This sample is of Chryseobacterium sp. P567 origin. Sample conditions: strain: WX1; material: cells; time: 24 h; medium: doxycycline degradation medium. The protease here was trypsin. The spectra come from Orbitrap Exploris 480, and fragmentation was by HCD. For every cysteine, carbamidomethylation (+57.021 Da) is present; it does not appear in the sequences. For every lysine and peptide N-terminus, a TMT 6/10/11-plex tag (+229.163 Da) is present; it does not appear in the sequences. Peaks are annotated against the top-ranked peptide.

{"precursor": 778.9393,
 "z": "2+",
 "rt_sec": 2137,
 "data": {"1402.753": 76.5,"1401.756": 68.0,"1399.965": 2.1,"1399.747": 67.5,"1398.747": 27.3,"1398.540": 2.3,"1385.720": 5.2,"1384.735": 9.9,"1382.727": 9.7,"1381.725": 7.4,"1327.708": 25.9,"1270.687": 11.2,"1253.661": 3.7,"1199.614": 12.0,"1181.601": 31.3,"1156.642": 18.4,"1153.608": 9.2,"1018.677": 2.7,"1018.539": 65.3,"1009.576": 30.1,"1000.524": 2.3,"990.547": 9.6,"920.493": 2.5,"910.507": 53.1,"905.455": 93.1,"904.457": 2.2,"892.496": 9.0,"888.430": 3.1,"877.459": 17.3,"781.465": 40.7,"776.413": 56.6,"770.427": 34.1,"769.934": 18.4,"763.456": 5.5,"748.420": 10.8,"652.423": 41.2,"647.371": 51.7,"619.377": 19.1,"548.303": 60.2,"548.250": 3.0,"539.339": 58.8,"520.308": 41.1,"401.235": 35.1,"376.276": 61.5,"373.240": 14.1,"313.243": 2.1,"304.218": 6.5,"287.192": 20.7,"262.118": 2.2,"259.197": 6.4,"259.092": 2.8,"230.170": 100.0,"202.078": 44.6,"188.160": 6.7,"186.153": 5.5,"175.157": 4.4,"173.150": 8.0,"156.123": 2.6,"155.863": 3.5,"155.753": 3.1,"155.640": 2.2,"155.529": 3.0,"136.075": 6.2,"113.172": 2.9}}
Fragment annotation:
136.075,Imm-Y
230.170,tag ion
259.092,internal EE
259.197,a1
262.118,internal NF
287.192,b1
373.240,a2
376.276,y1
401.235,b2
520.308,a3
539.339,y2
548.303,b3
619.377,a4
647.371,b4
652.423,y3
748.420,a5
763.456,y4-H2O
769.934,precursor-H2O(2+)
770.427,precursor-NH3(2+)
776.413,b5
781.465,y4
877.459,a6
888.430,b6-NH3
892.496,y5-H2O
905.455,b6
910.507,y5
990.547,a7
1000.524,b7-H2O
1009.576,y6
1018.539,b7
1153.608,a8
1156.642,y7
1181.601,b8
1253.661,y8-NH3
1270.687,y8
Ranked matches:
1. GNFVEELYK (confident, 99%)
PTMs: only the fixed ones | Mass error: -0.7 ppm | Cleavages seen: 8 of 8 | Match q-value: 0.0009